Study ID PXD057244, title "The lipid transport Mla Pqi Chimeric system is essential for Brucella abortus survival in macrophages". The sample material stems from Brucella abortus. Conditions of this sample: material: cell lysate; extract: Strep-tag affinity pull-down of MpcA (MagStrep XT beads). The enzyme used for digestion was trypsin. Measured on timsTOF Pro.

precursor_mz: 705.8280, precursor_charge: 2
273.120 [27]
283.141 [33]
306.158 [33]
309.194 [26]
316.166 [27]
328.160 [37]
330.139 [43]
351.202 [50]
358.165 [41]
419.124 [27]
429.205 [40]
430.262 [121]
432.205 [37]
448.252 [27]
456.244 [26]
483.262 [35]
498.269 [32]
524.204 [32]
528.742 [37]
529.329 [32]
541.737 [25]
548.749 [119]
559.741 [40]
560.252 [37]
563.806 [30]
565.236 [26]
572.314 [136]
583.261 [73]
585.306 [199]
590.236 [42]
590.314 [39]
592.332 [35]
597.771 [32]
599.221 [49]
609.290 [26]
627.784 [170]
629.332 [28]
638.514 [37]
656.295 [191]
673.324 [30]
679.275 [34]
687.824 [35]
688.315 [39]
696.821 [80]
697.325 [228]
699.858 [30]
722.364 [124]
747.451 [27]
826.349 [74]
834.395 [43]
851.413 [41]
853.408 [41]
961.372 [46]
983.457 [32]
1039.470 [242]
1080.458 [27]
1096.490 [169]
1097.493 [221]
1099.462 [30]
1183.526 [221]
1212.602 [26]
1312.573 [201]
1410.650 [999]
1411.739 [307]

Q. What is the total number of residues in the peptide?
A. The peptide is 14 residues long.

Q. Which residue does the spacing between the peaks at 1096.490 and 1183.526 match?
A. The step is 87.036; serine (S) has residue mass 87.032 and matches it.

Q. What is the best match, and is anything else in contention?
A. {"VGASGGMEHSFGFK": "very strong"}

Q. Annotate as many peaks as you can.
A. 273.120 internal GASG | 351.202 y3 | 498.269 y4 | 548.749 y10^2+ | 560.252 b7 | 583.261 y11-18^2+ | 585.306 y5 | 627.784 y12^2+ | 656.295 y13^2+ | 696.821 precursor-18^2+ | 722.364 y6 | 826.349 b9 | 851.413 y7 | 1039.470 y9 | 1096.490 y10 | 1097.493 y10 M+1 | 1099.462 b12-18 | 1183.526 y11 | 1410.650 precursor